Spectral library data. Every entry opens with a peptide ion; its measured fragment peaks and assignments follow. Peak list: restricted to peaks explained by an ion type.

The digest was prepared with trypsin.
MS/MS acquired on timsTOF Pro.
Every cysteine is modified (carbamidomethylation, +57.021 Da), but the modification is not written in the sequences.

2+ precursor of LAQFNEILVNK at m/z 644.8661
1) 313.188 (int. 436) (b3)
2) 360.223 (int. 598) (y3)
3) 456.283 (int. 269) (y4-NH3)
4) 473.302 (int. 809) (y4)
5) 715.427 (int. 358) (y6)
6) 829.476 (int. 1000) (y7)
7) 959.514 (int. 225) (y8-NH3)
8) 976.551 (int. 230) (y8)
9) 977.548 (int. 279) (y8 isotope)
10) 1104.601 (int. 265) (y9)
Confidence in the match: very strong, 99%